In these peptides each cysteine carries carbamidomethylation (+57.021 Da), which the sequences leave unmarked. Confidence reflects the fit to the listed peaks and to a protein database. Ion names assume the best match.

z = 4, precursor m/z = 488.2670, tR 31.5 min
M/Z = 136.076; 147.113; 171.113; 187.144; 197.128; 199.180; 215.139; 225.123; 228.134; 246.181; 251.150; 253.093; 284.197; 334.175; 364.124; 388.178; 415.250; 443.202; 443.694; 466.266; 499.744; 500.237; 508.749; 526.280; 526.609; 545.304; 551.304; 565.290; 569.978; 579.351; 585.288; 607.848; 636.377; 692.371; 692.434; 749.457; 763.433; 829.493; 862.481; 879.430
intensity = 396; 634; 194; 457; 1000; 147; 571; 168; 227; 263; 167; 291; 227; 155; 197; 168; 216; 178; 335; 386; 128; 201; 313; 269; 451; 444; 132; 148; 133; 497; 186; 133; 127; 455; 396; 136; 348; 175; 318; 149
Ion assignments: [(147.113, "y1"), (215.139, "a2"), (579.351, "y5"), (692.434, "y6"), (136.076, "immonium Y"), (466.266, "y4"), (246.181, "y2"), (284.197, "LIG internal"), (415.250, "y7²⁺"), (829.493, "y7"), (225.123, "b2-H2O"), (334.175, "IGY internal"), (607.848, "y11²⁺"), (569.978, "y15³⁺"), (551.304, "y10²⁺")]
Putative IDs: {"ELLQDHLNSAHLIGYVK": "99%"}
Modified residues: none | Molecular formula: C88H140N24O26 | Share of listed intensity explained: 39% | Backbone bonds with an ion: 9 of 16 | Order not shown by the fragments: E1-L2, L3-H6, N8-A10, G14-Y15

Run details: The sample originates from Aliivibrio salmonicida LFI1238. Sample conditions: strain: LFI1238; medium: minimal medium with 1% beta-chitin as sole carbon source; time: mid-exponential phase. Digested with trypsin. For these measurements the instrument was Q Exactive and fragmentation was done by HCD.